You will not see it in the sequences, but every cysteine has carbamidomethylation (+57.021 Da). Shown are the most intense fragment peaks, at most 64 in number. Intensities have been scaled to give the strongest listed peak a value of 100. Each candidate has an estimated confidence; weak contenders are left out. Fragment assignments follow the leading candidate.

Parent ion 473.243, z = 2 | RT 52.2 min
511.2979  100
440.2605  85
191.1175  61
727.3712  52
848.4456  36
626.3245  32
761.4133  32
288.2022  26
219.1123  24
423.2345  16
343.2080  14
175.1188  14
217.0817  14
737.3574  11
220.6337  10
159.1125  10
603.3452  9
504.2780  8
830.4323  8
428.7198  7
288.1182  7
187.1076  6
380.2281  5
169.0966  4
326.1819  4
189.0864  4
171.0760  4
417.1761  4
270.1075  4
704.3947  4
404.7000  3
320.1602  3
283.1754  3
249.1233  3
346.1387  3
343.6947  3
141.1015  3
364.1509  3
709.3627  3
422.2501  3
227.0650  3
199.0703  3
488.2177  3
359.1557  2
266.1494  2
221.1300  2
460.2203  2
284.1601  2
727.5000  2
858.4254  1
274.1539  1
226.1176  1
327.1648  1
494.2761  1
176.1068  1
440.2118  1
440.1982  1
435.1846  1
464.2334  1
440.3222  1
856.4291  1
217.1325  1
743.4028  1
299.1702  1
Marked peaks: y1 +R = 175.1188, y3 +PA = 343.2080, y4 +P = 440.2605, y4^2 = 220.6337, y5 +A = 511.2979, y6 +D = 626.3245, y7 +T = 727.3712, b2 +AF = 219.1123, b3 +T = 320.1602, b4 +D = 435.1846, y3-NH3 = 326.1819, y4-H2O = 422.2501, y4-NH3 = 423.2345, y5-NH3 = 494.2761, y7-H2O = 709.3627, y8-H2O = 856.4291, y8-H2O^2 = 428.7198, b4-H2O = 417.1761, b5-H2O = 488.2177, a2 = 191.1175, precursor-H2O^2 = 464.2334, int. AP-CO = 141.1015, int. AP = 169.0966, int. TD-CO = 189.0864, int. TD-H2O = 199.0703, int. TD = 217.0817, int. FT-CO = 221.1300, int. FT = 249.1233, int. APP = 266.1494, int. TDA-H2O = 270.1075, int. TDA = 288.1182, int. FTD-H2O = 346.1387, int. FTD = 364.1509
Leading candidate: AFTDAPPAR (confidence 0.99)
Calculated monoisotopic mass: 944.4716 Da; Matched intensity: 72%; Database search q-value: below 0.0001; Precursor neutral mass: 944.471 Da; Order taken from the database: A1-F2, P7-A8

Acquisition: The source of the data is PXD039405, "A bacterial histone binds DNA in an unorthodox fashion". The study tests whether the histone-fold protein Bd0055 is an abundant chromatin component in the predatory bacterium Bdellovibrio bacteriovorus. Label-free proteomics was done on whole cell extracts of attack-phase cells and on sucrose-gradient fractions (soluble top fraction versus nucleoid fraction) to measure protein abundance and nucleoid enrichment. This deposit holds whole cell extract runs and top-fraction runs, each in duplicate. Digestion was done with trypsin. Fragmentation: HCD.